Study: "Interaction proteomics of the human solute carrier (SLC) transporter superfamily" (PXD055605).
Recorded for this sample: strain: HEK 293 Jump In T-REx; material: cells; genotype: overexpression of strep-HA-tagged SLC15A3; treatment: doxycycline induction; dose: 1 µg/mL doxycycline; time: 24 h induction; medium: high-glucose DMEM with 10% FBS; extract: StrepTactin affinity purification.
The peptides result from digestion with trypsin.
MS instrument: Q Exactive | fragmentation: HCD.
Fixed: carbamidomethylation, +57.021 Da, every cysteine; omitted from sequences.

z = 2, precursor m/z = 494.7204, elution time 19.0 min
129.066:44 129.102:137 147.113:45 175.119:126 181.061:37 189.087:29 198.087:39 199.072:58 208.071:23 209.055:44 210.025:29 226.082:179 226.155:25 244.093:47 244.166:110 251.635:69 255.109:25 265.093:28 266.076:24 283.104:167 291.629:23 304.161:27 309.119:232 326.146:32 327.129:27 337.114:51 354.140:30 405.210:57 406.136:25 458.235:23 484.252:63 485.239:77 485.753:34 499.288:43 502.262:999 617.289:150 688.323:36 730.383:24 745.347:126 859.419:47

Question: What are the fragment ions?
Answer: [(129.066, "int GA"), (175.119, "y1"), (226.082, "b2-H2O"), (244.093, "b2"), (251.635, "y4++"), (283.104, "b3-H2O"), (304.161, "y2"), (354.140, "b4-H2O"), (405.210, "y3"), (484.252, "y4-H2O"), (485.239, "y4-NH3"), (502.262, "y4"), (617.289, "y5"), (688.323, "y6"), (745.347, "y7")]

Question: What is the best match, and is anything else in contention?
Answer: ENGADPTER 0.99

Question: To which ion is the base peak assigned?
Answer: Peak at m/z 502.262, assigned y4: the last 4 residues (PTER), charge 1+.

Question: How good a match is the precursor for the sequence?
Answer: Theoretical m/z 494.7202; mass error +0.5 ppm.